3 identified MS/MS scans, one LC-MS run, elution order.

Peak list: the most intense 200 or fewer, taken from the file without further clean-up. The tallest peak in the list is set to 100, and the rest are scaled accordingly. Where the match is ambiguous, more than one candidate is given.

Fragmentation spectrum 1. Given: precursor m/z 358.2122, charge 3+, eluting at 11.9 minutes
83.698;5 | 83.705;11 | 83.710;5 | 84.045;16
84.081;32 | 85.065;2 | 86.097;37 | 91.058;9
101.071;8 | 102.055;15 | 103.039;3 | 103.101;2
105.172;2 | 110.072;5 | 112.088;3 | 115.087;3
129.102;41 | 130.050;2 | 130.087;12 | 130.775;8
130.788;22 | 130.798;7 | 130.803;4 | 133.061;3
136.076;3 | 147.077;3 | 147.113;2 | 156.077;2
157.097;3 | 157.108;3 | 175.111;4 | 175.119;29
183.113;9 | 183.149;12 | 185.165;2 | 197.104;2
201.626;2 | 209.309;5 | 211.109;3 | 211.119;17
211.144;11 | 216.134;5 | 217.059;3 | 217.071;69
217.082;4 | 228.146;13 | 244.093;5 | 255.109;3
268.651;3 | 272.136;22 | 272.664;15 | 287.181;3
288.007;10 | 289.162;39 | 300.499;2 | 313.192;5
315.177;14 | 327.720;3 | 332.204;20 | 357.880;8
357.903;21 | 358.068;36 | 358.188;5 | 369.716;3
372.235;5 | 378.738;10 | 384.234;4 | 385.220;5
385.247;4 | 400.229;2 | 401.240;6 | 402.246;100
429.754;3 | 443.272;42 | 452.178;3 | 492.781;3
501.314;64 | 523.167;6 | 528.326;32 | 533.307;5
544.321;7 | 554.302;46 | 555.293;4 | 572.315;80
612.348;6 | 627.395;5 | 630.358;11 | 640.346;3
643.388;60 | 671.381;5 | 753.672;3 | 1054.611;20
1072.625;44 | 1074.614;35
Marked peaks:
  175.119 y1 +R
  289.162 y2 +N
  402.246 y3 +I
  201.626 y3++
  501.314 y4 +V
  630.358 y5 +E
  228.146 b2 +AR
  315.177 b3 +S
  443.272 b4 +K
  572.315 b5 +E
  671.381 b6 +V
  157.108 y1-H2O
  272.136 y2-NH3
  384.234 y3-H2O
  385.220 y3-NH3
  612.348 y5-H2O
  492.781 y8-NH3++
  211.119 b2-NH3
  554.302 b5-H2O
  555.293 b5-NH3
  287.181 a3
  544.321 a5
  643.388 a6
  1072.625 parent
  216.134 int. SK
  372.235 int. RSK
  84.045 imm. E-H2O
  84.081 imm. K-NH3
  86.097 imm. L/I
  102.055 imm. E
  112.088 imm. R-NH3
Best hit: ARSKEVINR
Conf.: 0.99
Lower-ranked matches: none
Mass error: -0.1 ppm
Intensity explained: 56%
Neutral mass: 1071.615 Da

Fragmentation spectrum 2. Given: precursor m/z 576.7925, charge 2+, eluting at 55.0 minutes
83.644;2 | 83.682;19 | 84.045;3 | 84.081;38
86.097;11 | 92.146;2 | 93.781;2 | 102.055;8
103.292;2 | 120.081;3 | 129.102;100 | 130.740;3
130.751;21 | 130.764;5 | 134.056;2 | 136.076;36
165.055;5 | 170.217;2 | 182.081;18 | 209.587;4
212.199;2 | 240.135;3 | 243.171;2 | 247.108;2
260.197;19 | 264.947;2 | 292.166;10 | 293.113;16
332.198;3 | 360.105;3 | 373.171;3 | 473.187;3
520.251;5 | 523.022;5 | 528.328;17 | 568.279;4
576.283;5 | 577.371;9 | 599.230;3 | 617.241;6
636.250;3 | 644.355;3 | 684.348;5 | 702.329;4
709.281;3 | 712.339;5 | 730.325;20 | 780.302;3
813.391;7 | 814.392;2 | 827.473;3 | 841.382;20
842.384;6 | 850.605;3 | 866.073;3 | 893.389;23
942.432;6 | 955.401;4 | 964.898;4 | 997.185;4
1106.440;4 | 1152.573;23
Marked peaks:
  260.197 y2 +KL
  373.171 b3 +KED
  617.241 b5 +ED
  730.325 b6 +I
  893.389 b7 +Y
  243.171 y2-NH3
  240.135 b2-H2O
  599.230 b5-H2O
  702.329 a6
  568.279 parent-NH3++
  1152.573 parent
  360.105 int. DED
  473.187 int. DEDI
  84.045 imm. E-H2O
  84.081 imm. K-NH3
  86.097 imm. L/I
  102.055 imm. E
  136.076 imm. Y
Best hit: KEDEDIYKL
Conf.: 0.99
Lower-ranked matches: none
Mass error: -0.5 ppm
Intensity explained: 38%
Neutral mass: 1151.570 Da

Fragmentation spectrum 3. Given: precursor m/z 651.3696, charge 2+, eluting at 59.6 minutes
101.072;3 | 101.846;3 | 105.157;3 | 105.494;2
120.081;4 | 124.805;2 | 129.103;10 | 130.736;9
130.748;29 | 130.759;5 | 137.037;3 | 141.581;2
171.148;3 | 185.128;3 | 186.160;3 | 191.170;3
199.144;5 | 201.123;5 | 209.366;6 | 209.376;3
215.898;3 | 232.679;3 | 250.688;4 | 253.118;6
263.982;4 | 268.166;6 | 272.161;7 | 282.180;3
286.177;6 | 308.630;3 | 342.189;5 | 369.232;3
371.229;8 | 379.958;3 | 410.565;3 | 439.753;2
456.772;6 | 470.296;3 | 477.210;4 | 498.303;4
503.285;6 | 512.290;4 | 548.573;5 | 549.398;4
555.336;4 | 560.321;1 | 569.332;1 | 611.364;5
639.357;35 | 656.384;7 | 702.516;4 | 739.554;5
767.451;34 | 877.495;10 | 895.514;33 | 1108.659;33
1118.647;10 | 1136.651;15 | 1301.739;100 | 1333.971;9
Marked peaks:
  342.189 b3 +ARN
  639.357 b6 +PSL
  767.451 b7 +K
  895.514 b8 +Q
  512.290 b9++ +Q
  1136.651 b10 +L
  877.495 b8-H2O
  439.753 b8-NH3++
  503.285 b9-H2O++
  1118.647 b10-H2O
  560.321 b10-NH3++
  611.364 a6
  1108.659 a10
  1301.739 parent
  498.303 int. LKQQ
  101.072 imm. Q
  120.081 imm. F
Best hit: ARNPSLKQQLF
Conf.: 0.99
Lower-ranked matches: none
Mass error: -0.4 ppm
Intensity explained: 59%
Neutral mass: 1300.725 Da

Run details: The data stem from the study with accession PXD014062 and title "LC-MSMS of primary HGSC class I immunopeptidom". Sample origin: Homo sapiens. Survey of the MHC class I immunopeptidome of primary high-grade serous ovarian cancer tumors to find tumor-specific antigens, including those from non-exonic and aberrantly expressed sequences. Each tumor was analysed separately, with some tumors injected twice; there are no treatment or control groups. Experimental condition: material: ovarian tumor tissue; clinical group: high-grade serous ovarian carcinoma; extract: MHC class I immunoprecipitated peptides (W6/32). Digestion enzyme: none used. MS/MS acquired on Q Exactive HF.